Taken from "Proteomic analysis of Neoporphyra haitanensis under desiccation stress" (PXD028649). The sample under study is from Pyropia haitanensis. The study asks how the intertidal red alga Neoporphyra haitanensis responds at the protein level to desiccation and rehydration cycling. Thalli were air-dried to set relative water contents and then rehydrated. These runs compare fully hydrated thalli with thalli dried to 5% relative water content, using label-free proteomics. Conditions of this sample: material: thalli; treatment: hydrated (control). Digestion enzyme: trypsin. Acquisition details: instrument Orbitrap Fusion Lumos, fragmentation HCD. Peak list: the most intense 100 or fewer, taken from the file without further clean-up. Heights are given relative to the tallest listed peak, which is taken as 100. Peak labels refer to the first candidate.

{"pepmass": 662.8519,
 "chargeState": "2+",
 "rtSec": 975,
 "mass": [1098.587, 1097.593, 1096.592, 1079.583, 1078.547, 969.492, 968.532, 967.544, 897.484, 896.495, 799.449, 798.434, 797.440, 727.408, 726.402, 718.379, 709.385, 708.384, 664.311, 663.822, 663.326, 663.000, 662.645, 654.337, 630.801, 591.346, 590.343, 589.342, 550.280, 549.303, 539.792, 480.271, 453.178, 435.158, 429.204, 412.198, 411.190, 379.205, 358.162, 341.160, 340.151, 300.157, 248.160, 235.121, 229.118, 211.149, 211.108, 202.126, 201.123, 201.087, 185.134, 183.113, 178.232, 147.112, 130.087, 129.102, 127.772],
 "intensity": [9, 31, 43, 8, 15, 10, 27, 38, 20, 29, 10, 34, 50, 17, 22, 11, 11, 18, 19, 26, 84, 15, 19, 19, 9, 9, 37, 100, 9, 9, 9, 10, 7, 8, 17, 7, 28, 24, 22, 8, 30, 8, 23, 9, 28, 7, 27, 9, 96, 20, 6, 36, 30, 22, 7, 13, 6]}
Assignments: 147.112 -> y1 +K | 248.160 -> y2 +T | 379.205 -> y3 +M | 589.342 -> y5 +PI | 726.402 -> y6 +H | 797.440 -> y7 +A | 896.495 -> y8 +V | 967.544 -> y9 +A | 1096.592 -> y10 +E | 229.118 -> b2 +EV | 358.162 -> b3 +E | 429.204 -> b4 +A | 129.102 -> y1-H2O | 130.087 -> y1-NH3 | 708.384 -> y6-H2O | 1079.583 -> y10-NH3 | 539.792 -> y10-H2O++ | 211.108 -> b2-H2O | 340.151 -> b3-H2O | 411.190 -> b4-H2O | 201.123 -> a2 | 654.337 -> prec-NH3++ | 201.087 -> internal EA | 235.121 -> internal HP | 300.157 -> internal VEA | 202.126 -> a2 13C | 412.198 -> b4-H2O 13C | 590.343 -> y5 13C | 591.346 -> y5 13C2 | 709.385 -> y6-H2O 13C | 727.408 -> y6 13C | 1097.593 -> y10 13C | 1098.587 -> y10 13C2
Assignment: EVEAVAHPIMTK
Confidence in the match: almost certain, 99%
Modified residues: none
Elemental formula: C58H97N15O18S
Calculated mass: 1323.6857 Da
Share of listed intensity explained: 66%
Backbone bonds with an ion: 9 of 11
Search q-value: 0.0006
Measured neutral mass: 1323.689 Da